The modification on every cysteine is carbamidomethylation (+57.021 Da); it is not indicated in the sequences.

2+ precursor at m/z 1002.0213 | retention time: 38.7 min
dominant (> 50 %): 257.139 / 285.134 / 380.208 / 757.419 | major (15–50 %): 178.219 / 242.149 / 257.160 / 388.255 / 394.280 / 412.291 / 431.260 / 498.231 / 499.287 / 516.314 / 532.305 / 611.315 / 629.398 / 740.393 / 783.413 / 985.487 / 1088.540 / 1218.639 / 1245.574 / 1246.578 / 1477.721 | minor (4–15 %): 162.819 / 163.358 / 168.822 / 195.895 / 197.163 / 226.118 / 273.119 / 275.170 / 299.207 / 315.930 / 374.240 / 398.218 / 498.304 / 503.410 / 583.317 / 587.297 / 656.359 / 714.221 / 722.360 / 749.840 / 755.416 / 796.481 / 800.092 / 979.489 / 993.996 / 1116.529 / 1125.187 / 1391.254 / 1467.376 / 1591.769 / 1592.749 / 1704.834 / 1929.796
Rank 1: GLKLDEEGFQEQLQLQK (prob. 99%)
Mods: none | Bonds covered: 9 of 16 | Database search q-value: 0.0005 | Protein match: Alanine--tRNA ligase (alaS, A5FIP9) | Location: 429-445 | Protein's organism: Flavobacterium johnsoniae | Neutral mass: 2002.028 Da | Stretches of unproven order: G1-K3, D5-E6, G8-E11, Q16-K17
Labelled peaks:
275.17 y2
388.26 y3
516.31 y4
629.40 y5
1218.64 y10
1591.77 y13
1704.83 y14
299.21 b3
412.29 b4
656.36 b6
1246.58 b11
257.16 y2-H2O
498.30 y4-H2O
499.29 y4-NH3
394.28 b4-H2O
Likely co-fragmented peptide: HFLQSGLMAMEPQTGNIK, charge 2, m/z 1001.49; its peaks: b2 285.13, y3 374.24, b3 398.22, y4 431.26, y5 532.31, y7 757.42, b7 783.41, b9 985.49, y10 1088.54, b10 1116.53, b11 1245.57

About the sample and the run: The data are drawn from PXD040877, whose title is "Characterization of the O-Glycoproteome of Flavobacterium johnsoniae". The sample originates from Flavobacterium johnsoniae UW101. Sample details: strain: UW101; extract: SDS-PAGE gel bands, trypsin digest. Proteins were cut into peptides with trypsin. Spectra were acquired on Orbitrap Fusion Lumos.